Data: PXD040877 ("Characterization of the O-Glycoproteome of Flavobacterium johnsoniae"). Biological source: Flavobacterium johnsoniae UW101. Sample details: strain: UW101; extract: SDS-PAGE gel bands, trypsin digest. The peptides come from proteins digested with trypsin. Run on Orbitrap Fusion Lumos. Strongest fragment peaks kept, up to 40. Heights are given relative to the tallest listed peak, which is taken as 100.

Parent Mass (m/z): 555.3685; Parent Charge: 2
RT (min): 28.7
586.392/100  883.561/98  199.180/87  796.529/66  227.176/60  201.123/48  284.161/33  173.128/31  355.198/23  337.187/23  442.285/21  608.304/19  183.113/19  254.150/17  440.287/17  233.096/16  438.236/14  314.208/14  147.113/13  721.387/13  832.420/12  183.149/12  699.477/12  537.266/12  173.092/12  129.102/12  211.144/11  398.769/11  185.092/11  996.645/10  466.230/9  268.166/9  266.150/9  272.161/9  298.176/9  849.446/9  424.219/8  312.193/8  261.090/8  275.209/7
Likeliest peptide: LLSPIPTIKK - 0.99
Mods: none; Calculated monoisotopic mass: 1108.7220 Da; Share of listed intensity explained: 73%; Bond coverage: 7 of 9; Stretches of unproven order: P6-I8
Assigned peaks: [(129.102, "y1-18"), (147.113, "y1"), (173.128, "int(LS-28)"), (183.113, "int(LS-18)"), (183.149, "int(PI-28)"), (185.092, "int(SP)"), (199.180, "a2"), (201.123, "int(LS)"), (211.144, "int(PI)"), (227.176, "b2"), (275.209, "y2"), (298.176, "int(LSP)"), (312.193, "int(IPT)"), (314.208, "b3"), (398.769, "y7^2+"), (440.287, "int(PTIK)"), (442.285, "y8^2+"), (586.392, "y5"), (699.477, "y6"), (796.529, "y7"), (883.561, "y8"), (996.645, "y9")]
Looks chimeric with: MEQLAAGFDK [z=2] - b2 261.090, y4 466.230, y5 537.266, y6 608.304, y7 721.387, y8 849.446